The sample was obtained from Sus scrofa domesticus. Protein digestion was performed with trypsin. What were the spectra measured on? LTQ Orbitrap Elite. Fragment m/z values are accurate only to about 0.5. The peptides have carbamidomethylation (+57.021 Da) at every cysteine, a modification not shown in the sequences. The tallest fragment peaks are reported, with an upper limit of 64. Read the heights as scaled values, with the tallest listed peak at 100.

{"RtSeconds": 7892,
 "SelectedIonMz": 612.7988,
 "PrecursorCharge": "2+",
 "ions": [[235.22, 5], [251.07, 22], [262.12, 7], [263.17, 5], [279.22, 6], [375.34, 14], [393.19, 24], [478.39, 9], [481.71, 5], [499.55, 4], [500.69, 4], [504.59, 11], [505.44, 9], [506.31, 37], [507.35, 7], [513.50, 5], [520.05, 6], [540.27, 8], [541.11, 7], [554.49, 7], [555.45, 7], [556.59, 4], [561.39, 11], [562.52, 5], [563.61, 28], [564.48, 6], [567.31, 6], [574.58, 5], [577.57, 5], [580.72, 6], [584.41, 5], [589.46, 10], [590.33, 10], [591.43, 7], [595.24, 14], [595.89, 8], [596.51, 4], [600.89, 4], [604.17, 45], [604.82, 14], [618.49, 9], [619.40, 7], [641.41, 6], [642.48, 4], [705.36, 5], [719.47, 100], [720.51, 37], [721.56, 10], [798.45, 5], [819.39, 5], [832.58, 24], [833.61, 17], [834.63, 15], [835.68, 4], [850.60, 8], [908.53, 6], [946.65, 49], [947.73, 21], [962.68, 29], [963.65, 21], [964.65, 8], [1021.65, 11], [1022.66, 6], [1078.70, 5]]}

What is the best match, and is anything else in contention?
DYNITGWLDK (99%)

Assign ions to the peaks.
a2 251.07
b2 279.22
y3 375.34
b3 393.19
a4 478.39
b4 506.31
b4 iso1 507.35
y4 561.39
y4 iso1 562.52
b5-H2O 589.46
b5-NH3 590.33
precursor-H2O^2 604.17
y5 618.49
y6 719.47
y6 iso1 720.51
y7 832.58
b7 850.60
y8 946.65
y8 iso1 947.73
b9 1078.70

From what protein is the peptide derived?
Myosin-2 (MYH2, Q9TV63), residues 590 to 599 (not unique: other genes encoding it, 5).

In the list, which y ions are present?
y3, y4, y5, y6, y7 and y8.

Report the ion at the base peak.
The ion at m/z 719.47 is y6, corresponding to the last 6 residues (TGWLDK), charge 1+.

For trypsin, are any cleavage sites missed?
None.